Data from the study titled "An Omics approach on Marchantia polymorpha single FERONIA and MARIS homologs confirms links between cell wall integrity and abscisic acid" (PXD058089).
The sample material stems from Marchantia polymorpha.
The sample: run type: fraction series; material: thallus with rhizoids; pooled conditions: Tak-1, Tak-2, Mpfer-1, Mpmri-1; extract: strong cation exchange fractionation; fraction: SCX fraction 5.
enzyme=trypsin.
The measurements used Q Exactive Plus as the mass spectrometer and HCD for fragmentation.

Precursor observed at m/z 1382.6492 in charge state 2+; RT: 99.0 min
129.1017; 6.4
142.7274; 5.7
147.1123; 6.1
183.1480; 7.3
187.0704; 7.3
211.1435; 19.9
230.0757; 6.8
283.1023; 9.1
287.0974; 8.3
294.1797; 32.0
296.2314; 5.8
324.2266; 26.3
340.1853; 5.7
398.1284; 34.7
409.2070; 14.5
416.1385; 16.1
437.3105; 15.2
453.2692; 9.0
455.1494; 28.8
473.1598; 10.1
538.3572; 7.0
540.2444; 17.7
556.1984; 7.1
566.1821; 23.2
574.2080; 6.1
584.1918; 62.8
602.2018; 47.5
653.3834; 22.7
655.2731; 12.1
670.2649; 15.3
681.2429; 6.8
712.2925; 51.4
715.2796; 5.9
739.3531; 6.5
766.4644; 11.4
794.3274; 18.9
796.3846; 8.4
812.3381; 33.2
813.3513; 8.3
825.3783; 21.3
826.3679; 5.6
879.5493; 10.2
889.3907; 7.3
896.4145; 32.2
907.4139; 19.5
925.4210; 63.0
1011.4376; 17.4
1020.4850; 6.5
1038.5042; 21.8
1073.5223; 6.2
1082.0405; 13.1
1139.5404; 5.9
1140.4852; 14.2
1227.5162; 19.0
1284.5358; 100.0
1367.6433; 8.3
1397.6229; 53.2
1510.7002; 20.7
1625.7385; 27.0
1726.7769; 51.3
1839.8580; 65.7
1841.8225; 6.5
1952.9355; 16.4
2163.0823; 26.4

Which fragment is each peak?
y1+ 147.1123, y2+ 294.1797, y3+ 409.2070, y4+ 540.2444, y5+ 655.2731, y6+ 712.2925, y7+ 825.3783, y8+ 896.4145, y9+ 1011.4376, y10+ 1140.4852, y11+ 1227.5162, y12+ 1284.5358, y13+ 1397.6229, y14+ 1510.7002, y15+ 1625.7385, y16+ 1726.7769, y17+ 1839.8580, y18+ 1952.9355, y20+ 2163.0823, y20++ 1082.0405, b2+ 187.0704, b5+ 416.1385, b6+ 473.1598, b7+ 602.2018, b9+ 812.3381, b10+ 925.4210, b11+ 1038.5042, y1-H2O+ 129.1017, y20-NH3++ 1073.5223, b4-H2O+ 283.1023, b5-H2O+ 398.1284, b6-H2O+ 455.1494, b7-H2O+ 584.1918, b8-H2O+ 681.2429, b9-H2O+ 794.3274, b10-H2O+ 907.4139, b11-H2O+ 1020.4850, a7+ 574.2080, internal PL-CO 183.1480, internal PL 211.1435, internal GGD 230.0757, internal GGGD 287.0974, internal PLI 324.2266, internal EPL 340.1853, internal PLIL 437.3105, internal EPLI 453.2692, internal PLILT 538.3572, internal PLILTD 653.3834

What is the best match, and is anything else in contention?
* EGGGDGEPLILTDILGSEDALGDMDFK [secure, 99%]

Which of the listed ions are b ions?
b2, b5, b6, b7, b9, b10 and b11.

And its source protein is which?
Endopeptidase Clp (AXG93_1793s1010, A0A176WHW8), residues 1042 to 1068; number of other genes with the same peptide: 1.

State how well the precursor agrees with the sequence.
The m/z should be 1382.6471 in theory, so the error is +1.5 ppm.

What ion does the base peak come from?
m/z 1284.5358: y12+, the last 12 residues (GSEDALGDMDFK), charge 1+.